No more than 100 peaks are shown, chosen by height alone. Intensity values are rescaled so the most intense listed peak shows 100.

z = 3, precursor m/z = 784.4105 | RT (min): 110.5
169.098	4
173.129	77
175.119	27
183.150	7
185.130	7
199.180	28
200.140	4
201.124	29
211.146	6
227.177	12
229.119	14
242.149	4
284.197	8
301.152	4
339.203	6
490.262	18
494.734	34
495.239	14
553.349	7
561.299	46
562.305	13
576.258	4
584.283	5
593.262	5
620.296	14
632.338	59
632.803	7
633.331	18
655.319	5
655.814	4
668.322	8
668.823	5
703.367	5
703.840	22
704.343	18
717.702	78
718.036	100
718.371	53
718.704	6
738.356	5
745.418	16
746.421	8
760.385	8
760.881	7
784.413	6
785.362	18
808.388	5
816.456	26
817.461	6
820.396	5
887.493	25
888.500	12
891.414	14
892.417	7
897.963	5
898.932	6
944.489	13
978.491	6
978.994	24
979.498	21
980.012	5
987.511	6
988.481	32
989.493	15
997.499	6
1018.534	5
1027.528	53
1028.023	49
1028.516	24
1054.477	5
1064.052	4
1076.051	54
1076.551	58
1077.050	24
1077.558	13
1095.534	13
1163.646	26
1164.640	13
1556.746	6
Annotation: y1 at 175.12, y4 at 490.26, y5 at 561.30, y6 at 632.34, y7 at 745.42, y8 at 816.46, y9 at 887.49, y11 at 1163.65, y17++ at 978.99, y18++ at 1027.53, y19++ at 1076.05, y19+++ at 717.70, b2 at 201.12, b7 at 820.40, a2 at 173.13, int. IA at 185.13, int. VE at 229.12, y5 iso1 at 562.31, y19+++ iso1 at 718.04, y19+++ iso2 at 718.37, y19+++ iso3 at 718.70, y7 iso1 at 746.42, y8 iso1 at 817.46, y9 iso1 at 888.50, y17++ iso1 at 979.50, y18++ iso1 at 1028.02, y18++ iso2 at 1028.52, y19++ iso1 at 1076.55, y19++ iso2 at 1077.05, y19++ iso3 at 1077.56, y11 iso1 at 1164.64
Possible sequences:
- TVPPYFDRPDYIAALAASVER, fairly high, 90%
Modified residues: none; Calculated monoisotopic mass: 2350.1957 Da; Mass error: +5.9 ppm; Neutral mass: 2350.210 Da; Stretches of unproven order: T1-V2, Y5-D7, R8-D10, Y11-I12, S18-E20

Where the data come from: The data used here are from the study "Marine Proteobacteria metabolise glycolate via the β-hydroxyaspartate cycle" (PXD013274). In terms of species, the sample is from Paracoccus denitrificans PD1222. The sample: strain: PD1222; material: cells; time: mid-exponential phase; extract: SDS lysate, tryptic peptides (SP3). The protease here was trypsin. The instrument used was Q Exactive.